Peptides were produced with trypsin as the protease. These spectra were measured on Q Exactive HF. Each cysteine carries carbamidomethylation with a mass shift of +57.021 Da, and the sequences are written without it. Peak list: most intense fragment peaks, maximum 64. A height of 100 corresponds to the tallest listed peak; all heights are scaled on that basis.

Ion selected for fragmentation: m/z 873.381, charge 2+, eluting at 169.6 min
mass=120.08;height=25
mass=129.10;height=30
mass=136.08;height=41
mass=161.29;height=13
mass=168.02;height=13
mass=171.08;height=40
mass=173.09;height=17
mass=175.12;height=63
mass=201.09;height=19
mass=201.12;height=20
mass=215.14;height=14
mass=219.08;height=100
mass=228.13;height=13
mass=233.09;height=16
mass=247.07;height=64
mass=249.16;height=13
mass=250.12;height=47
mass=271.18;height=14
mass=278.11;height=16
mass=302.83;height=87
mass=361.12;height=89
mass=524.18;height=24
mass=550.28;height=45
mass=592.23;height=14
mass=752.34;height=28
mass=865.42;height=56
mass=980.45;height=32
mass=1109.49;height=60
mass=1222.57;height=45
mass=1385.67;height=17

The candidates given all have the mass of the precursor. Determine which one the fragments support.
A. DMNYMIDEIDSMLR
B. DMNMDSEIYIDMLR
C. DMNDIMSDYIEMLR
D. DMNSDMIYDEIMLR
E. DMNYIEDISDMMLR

Candidate E: DMNYIEDISDMMLR. Match counts for b and y ions: 6 for A, 4 for B, 4 for C, 4 for D and 11 for E.

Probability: 0.99
Matched peaks: a2 = 219.08 | b3 = 361.12 | b2 = 247.07 | y1 = 175.12 | y9 = 1109.49 | y7 = 865.42 | int. NY-CO = 250.12 | y4 = 550.28 | y10 = 1222.57 | immonium Y = 136.08 | y8 = 980.45 | y6 = 752.34 | b4 = 524.18 | int. IS = 201.12 | y11 = 1385.67 | int. NY = 278.11 | y2-NH3 = 271.18